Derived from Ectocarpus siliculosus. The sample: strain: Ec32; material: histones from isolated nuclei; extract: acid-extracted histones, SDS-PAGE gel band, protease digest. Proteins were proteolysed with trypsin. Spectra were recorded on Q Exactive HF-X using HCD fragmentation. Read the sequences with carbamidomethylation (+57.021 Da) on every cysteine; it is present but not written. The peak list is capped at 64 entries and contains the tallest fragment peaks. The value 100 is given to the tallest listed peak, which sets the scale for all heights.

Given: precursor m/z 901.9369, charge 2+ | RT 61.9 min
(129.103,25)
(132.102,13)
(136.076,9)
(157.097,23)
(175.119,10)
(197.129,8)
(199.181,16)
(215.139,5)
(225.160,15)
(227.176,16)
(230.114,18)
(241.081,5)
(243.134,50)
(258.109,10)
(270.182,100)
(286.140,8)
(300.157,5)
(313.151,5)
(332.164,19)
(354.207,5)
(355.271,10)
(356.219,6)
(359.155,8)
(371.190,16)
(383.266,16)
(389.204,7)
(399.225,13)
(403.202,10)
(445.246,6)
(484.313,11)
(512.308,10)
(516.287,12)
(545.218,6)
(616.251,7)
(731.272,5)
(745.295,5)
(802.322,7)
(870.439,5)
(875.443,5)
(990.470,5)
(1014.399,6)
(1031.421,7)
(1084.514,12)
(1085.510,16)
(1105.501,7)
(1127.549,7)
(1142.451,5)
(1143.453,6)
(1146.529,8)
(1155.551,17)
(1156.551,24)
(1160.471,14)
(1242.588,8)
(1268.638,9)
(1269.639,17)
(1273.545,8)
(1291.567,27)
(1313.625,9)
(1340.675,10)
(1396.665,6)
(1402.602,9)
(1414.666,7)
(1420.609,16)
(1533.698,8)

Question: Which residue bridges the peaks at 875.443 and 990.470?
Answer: The spacing of 115.027 matches aspartate (D), whose residue mass is 115.027.

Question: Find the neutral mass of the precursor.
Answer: The expression (m/z − 1.00728) × 2 evaluates to 1801.859 Da.

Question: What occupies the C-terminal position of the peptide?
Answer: Leucine or isoleucine (L/I).

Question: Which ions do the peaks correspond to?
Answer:
y1: 132.102
y3: 389.204
y8: 875.443
y9: 990.470
y10: 1105.501
y12: 1291.567
y13: 1420.609
y14: 1533.698
b2: 157.097
b3: 270.182
b4: 383.266
b5: 512.308
b11: 1127.549
b12: 1242.588
b13: 1313.625
b14: 1414.666
y2-18: 243.134
y3-18: 371.190
y12-18: 1273.545
y13-18: 1402.602
b14-18: 1396.665
a2: 129.103
a4: 355.271
a5: 484.313
int LL-28: 199.181
int LL: 227.176
int TQ: 230.114
int QE: 258.109
int LEG: 300.157
int LLE: 356.219
int DDK: 359.155

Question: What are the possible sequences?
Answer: GVLLEGEDDKADATQEL
Certainty: almost certain, 99%